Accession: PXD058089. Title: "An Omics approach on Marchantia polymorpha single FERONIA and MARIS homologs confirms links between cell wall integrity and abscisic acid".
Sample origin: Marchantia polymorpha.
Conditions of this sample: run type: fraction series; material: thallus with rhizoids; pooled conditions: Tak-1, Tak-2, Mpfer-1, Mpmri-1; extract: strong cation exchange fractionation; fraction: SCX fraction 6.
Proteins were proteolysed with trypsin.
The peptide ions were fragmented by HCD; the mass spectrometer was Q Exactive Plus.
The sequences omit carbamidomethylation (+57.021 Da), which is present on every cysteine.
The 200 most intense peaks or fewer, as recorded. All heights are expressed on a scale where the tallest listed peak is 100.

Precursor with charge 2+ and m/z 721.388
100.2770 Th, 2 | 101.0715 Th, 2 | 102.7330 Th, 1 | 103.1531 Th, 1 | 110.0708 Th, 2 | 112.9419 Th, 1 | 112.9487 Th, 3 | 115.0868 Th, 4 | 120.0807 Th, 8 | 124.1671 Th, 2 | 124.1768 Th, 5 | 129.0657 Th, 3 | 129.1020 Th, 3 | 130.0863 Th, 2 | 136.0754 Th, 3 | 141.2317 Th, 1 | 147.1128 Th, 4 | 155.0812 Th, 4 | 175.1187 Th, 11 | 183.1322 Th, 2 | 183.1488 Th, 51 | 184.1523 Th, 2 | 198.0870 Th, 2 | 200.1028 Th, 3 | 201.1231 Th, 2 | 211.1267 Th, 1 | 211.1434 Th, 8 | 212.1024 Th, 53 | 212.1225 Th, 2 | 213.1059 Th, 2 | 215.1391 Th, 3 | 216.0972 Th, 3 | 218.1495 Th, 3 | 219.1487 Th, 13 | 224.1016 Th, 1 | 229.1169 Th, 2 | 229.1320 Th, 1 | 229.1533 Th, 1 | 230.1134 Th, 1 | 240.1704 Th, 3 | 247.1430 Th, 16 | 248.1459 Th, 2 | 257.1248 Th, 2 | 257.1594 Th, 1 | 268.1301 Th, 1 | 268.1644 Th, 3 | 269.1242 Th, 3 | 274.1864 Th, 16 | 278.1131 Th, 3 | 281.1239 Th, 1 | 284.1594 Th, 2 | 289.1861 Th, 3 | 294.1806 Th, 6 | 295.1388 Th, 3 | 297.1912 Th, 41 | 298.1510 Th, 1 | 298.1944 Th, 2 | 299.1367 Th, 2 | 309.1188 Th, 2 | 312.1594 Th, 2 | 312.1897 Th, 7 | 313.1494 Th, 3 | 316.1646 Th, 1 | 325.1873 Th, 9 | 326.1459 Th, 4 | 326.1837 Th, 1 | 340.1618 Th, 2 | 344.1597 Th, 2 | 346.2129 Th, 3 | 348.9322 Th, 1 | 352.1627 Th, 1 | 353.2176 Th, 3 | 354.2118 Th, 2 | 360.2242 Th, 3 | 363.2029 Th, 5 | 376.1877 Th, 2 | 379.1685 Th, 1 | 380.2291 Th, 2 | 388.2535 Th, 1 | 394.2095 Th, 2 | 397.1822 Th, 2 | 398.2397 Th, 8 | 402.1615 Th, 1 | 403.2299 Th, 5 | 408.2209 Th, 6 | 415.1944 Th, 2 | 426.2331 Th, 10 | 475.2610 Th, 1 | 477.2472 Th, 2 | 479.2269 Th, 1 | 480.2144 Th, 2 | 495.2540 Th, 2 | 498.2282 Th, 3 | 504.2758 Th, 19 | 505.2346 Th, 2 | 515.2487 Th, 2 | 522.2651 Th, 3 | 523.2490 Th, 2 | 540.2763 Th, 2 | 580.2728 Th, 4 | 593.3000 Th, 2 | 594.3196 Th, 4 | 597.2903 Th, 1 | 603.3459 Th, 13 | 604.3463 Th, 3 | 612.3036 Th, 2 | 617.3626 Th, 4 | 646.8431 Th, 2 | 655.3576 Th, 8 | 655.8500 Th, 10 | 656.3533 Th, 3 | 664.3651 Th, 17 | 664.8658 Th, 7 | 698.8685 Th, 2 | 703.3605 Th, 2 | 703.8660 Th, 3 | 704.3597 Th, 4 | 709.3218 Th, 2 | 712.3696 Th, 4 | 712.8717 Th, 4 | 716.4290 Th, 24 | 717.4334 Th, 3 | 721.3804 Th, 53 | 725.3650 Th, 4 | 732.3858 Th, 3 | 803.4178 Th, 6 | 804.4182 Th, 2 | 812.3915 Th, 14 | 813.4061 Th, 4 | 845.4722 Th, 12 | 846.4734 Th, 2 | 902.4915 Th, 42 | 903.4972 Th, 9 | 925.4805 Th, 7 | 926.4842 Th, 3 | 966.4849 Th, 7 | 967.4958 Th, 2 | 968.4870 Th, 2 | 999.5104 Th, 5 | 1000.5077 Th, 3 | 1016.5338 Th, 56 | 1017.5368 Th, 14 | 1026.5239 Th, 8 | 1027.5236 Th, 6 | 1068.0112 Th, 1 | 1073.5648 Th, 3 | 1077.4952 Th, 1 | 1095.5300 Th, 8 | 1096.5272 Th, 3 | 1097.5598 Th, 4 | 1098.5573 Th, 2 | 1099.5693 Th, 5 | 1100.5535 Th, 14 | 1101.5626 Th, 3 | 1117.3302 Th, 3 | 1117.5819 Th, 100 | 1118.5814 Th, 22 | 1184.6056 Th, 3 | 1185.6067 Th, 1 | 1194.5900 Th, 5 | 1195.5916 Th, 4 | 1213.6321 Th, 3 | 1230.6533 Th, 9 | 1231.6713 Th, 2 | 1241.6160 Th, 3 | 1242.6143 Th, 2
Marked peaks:
175.12  y1 +R
274.19  y2 +V
403.23  y3 +E
504.28  y4 +T
603.35  y5 +V
716.43  y6 +L
845.47  y7 +E
902.49  y8 +G
1016.53  y9 +N
1117.58  y10 +T
664.37  y12²⁺ +PI
212.10  b3 +GGP
325.19  b4 +I
426.23  b5 +T
540.28  b6 +N
257.16  y2-NH3
999.51  y9-NH3
1099.57  y10-H2O
1100.55  y10-NH3
1213.63  y11-NH3
655.36  y12-H2O²⁺
655.85  y12-NH3²⁺
408.22  b5-H2O
522.27  b6-H2O
523.25  b6-NH3
580.27  b7-NH3
297.19  a4
398.24  a5
721.38  parent²⁺
155.08  internal GP
183.15  internal PI-CO
198.09  internal TN-H2O
201.12  internal VT
211.14  internal PI
215.14  internal IT
216.10  internal TN
229.12  internal EV
268.16  internal GPI
294.18  internal PIT-H2O
312.19  internal PIT
402.16  internal TNGE
184.15  internal PI-CO iso1
213.11  b3 iso1
298.19  a4 iso1
604.35  y5 iso1
656.35  y12-NH3²⁺ iso1
664.87  y12²⁺ iso1
717.43  y6 iso1
846.47  y7 iso1
903.50  y8 iso1
1000.51  y9-NH3 iso1
1017.54  y9 iso1
1101.56  y10-NH3 iso1
1118.58  y10 iso1
Possible identities:
* GGPITNGELVTEVR - near certain, 99%
Mods: none | Intensity explained: 68% | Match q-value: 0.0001 | Residues the ladder does not order: none
Another precursor seems to contribute: AGAGSATLSMAYAAAK [z=2] - b2 129.07, y1 147.11, b3 200.10, y2 218.15, b4 257.12, y3 289.19, y4 360.22, b6 415.19, y6 594.32, y7 725.37, y8 812.39, y9 925.48, y10 1026.52, y11 1097.56, y13 1241.62